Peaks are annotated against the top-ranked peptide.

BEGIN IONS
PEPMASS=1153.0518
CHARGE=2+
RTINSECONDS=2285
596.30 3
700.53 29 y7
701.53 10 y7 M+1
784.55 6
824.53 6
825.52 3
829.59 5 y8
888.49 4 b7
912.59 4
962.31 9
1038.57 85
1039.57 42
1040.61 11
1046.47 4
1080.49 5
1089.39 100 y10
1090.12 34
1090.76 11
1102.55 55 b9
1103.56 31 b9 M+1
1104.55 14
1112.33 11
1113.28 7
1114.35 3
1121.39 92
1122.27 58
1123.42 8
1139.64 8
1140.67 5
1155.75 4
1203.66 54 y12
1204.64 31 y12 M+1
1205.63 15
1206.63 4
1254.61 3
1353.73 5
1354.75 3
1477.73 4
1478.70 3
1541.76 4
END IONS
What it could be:
1) (ac)-M(ox)EGQRVEVDGGIM(ox)EGGGQILR (highly likely)
Mods: acetylation on the N-terminus, oxidation on M1 and oxidation on M13; Elemental formula: C93H157N29O35S2; Calculated mass: 2304.0838 Da; Explained intensity: 40%; Bonds covered: 5 of 20; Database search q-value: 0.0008; Protein: RNA 3'-terminal phosphate cyclase (Rtca, A0A8I6AF49); Observed mass: 2304.089 Da

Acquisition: The sample is from Rattus rattus. Sample details: material: INS-1E insulinoma cells; strain: INS-1E. Cleaved with trypsin. MS instrument: LTQ Orbitrap Velos | fragmentation: CID. The fragment scans are low resolution (about ±0.5 m/z).